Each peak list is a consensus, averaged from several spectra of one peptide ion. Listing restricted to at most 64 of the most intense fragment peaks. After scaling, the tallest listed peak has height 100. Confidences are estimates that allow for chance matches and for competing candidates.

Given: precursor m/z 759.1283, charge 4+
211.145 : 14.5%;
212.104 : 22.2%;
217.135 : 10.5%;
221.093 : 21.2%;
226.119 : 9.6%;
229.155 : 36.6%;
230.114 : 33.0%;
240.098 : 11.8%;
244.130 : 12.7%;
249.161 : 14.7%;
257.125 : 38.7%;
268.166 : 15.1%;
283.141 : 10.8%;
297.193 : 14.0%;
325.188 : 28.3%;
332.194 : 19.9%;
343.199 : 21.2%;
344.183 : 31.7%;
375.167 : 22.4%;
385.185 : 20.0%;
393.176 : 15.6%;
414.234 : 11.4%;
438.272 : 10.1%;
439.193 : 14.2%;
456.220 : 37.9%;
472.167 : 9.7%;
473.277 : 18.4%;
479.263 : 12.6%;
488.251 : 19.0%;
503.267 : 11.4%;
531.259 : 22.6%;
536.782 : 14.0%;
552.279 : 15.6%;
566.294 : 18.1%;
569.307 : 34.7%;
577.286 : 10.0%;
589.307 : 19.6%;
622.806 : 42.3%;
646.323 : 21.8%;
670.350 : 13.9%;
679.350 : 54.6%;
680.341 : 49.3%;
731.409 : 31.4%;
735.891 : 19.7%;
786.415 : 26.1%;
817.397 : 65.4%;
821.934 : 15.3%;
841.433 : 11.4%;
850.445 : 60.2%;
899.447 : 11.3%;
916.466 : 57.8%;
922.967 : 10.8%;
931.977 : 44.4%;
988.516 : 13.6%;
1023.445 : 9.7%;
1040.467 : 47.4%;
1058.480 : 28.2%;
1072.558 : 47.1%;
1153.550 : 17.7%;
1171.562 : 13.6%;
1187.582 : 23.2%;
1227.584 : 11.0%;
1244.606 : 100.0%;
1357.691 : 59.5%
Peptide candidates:
  NAAQALTDDGTLYGATILGDGVVHNSFGQK (near certain)
Mods: none
Chemical formula: C131H205N37O46
Theoretical neutral mass: 3032.4839 Da
Explained intensity: 75%
Backbone bonds with an ion: 21 of 29
From protein: Putative uncharacterized protein YbcY (ybcY, P77460)
Organism: Escherichia coli
Fragment ions: 332.194 -> y3+, 479.263 -> y4+, 566.294 -> y5+, 680.341 -> y6+, 817.397 -> y7+, 916.466 -> y8+, 1072.558 -> y10+, 536.782 -> y10++, 1187.582 -> y11+, 1244.606 -> y12+, 622.806 -> y12++, 1357.691 -> y13+, 679.350 -> y13++, 735.891 -> y14++, 786.415 -> y15++, 821.934 -> y16++, 850.445 -> y17++, 931.977 -> y18++, 988.516 -> y19++, 257.125 -> b3+, 385.185 -> b4+, 456.220 -> b5+, 569.307 -> b6+, 670.350 -> b7+, 1058.480 -> b11+, 1171.562 -> b12+, 899.447 -> y8-NH3+, 1227.584 -> y12-NH3+, 841.433 -> y17-H2O++, 922.967 -> y18-H2O++, 240.098 -> b3-NH3+, 439.193 -> b5-NH3+, 552.279 -> b6-NH3+, 1040.467 -> b11-H2O+, 1153.550 -> b12-H2O+, 212.104 -> GAT-H2O internal, 221.093 -> YG internal, 230.114 -> GAT internal, 343.199 -> GATI internal, 393.176 -> YGAT internal, 414.234 -> QALT internal

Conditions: This sample is of Escherichia coli origin. Fragmentation used: HCD.